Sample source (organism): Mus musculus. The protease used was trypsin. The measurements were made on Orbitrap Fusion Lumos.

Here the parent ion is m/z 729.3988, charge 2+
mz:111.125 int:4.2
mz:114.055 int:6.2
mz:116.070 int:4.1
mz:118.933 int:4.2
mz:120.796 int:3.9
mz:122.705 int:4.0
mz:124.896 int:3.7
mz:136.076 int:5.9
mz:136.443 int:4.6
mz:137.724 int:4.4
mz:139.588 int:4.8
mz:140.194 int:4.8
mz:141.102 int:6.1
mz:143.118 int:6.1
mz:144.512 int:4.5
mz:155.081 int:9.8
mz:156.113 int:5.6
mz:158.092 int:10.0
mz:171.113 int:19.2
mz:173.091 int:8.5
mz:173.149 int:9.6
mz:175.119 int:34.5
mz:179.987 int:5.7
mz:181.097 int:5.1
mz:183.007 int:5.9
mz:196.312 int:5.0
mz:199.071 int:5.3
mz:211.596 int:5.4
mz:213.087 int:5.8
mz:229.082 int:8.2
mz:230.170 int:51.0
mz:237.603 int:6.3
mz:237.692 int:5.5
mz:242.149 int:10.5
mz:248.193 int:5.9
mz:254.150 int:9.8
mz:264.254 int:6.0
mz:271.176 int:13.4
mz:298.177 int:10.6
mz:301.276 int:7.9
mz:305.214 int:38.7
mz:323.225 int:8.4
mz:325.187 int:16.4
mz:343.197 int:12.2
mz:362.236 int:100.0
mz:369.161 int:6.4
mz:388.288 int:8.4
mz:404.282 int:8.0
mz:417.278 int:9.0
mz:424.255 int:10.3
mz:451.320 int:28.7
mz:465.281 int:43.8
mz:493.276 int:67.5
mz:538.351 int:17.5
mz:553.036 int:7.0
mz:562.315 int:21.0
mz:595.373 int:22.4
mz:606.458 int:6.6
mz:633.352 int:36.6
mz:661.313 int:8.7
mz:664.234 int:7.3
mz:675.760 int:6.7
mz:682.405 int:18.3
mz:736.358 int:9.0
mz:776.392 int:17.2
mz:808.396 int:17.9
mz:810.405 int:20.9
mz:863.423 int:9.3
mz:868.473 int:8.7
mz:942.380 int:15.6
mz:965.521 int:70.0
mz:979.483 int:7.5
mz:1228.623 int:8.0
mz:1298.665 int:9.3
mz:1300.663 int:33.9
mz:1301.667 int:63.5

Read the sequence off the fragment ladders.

The precursor at m/z 729.3988, charge 2+, has a neutral mass of 1456.783 Da.

y series read C-terminus first; origin at water plus a proton (19.018):
y1 451.320: +432.302 = K(+304.21)
y2 538.351: +87.031 = S
y3 595.373: +57.022 = G
y4 682.405: +87.032 = S
y(n) 868.473: +186.068 = a gap consistent with W, or A + D, or E + G
y(n) 965.521: +97.048 = P
What is left from the last y ion to MH+: 492.27 = a gap consistent with G + M, or S + T, after taking off the terminal +304.21

b ladder from the N-terminus, baseline proton = 1.007:
b1 362.236: +361.229 = G with the terminal +304.21
b2 493.276: +131.040 = M
b(n) 776.392: +283.116 = a gap consistent with P + W
b(n) 863.423: +87.031 = S
Remaining mass between the last b ion and MH+ - H2O: 576.36 = an unread stretch

Putting the steps together: [TMTpro]-GMP<186.068>SGSK[TMTpro]. This is not a full sequence.

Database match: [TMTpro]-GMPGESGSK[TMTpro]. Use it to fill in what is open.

GE weighs 186.064, for the gap of 186.068.
Its calculated mass is 1456.784 Da, and the precursor gives 1456.783.

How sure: 99%
Ions assigned:
- b1, 362.236
- y7, 965.521
- b2, 493.276
- a2, 465.281
- intact tag, 305.214
- y1, 451.320
- y3, 595.373
- y4, 682.405
- y2, 538.351
- b5, 776.392
- b6, 863.423
- y6, 868.473